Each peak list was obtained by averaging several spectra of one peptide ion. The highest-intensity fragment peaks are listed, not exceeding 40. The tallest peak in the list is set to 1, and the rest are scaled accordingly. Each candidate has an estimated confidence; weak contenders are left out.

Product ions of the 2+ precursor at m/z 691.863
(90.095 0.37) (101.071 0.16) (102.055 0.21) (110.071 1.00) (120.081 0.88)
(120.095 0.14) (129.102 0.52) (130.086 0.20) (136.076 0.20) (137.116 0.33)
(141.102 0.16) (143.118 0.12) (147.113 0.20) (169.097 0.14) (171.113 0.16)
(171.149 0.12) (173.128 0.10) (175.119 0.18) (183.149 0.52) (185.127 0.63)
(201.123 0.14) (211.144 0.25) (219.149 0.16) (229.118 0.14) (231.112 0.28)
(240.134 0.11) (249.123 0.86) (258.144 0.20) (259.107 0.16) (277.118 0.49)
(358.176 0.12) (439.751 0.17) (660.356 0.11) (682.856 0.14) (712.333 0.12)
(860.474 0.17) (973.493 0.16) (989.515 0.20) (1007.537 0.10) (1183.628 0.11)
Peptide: EFVESLETPR[Label:13C(6)15N(4)]R[Label:13C(6)15N(4)] 0.90
Modifications: a heavy SILAC label on R10 and a heavy SILAC label on R11
Explained intensity: 44%
Explained peaks:
185.127  y1
439.751  y7^2
1007.537  y8
277.118  b2
660.356  y5-18
860.474  y7-18
989.515  y8-18
259.107  b2-18
358.176  b3-18
102.055  a1
249.123  a2
682.856  parent-18^2
173.128  int(SL-28)
201.123  int(SL)
229.118  int(VE)
120.081  Imm-F

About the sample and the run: The sample was obtained from Escherichia coli. Fragmentation = HCD.